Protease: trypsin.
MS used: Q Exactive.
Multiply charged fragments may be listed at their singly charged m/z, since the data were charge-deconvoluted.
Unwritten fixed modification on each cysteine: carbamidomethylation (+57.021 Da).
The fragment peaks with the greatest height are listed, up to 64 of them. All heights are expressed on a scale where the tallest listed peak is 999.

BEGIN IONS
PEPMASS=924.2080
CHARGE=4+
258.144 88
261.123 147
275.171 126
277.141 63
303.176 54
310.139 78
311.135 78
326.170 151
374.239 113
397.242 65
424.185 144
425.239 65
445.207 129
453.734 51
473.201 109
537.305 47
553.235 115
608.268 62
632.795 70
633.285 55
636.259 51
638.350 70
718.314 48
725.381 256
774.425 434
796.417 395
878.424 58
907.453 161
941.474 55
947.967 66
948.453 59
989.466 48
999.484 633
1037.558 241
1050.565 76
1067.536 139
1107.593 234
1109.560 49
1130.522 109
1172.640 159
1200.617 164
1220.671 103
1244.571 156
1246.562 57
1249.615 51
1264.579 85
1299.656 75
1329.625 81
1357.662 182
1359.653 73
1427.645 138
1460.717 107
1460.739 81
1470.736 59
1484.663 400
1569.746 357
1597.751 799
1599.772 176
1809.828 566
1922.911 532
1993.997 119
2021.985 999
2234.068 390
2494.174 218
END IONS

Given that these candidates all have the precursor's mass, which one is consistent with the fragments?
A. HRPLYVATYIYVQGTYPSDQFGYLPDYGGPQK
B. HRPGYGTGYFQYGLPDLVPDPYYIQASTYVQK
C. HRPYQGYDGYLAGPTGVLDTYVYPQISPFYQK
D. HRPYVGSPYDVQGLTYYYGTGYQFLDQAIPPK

Candidate B.

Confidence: 99%
Fragment assignments: 275.171 [y2]; 374.239 [y3]; 537.305 [y4]; 638.350 [y5]; 725.381 [y6]; 796.417 [y7]; 1037.558 [y9]; 1200.617 [y10]; 1460.739 [y12]; 1264.579 [b11]; 632.795 [b11^2+]; 1427.645 [b12]; 1484.663 [b13]; 1597.751 [b14]; 1809.828 [b16]; 1922.911 [b17]; 2021.985 [b18]; 2234.068 [b20]; 2494.174 [b22]; 258.144 [y2-NH3]; 907.453 [y8-NH3]; 453.734 [y8-H2O^2+]; 277.141 [b2-NH3]; 1246.562 [b11-H2O]; 1569.746 [a14]; 1993.997 [a18]; 261.123 [internal PY]; 310.139 [internal PDP]; 326.170 [internal LPD]; 424.185 [internal PYY]; 425.239 [internal PDLV]; 473.201 [internal PDPY]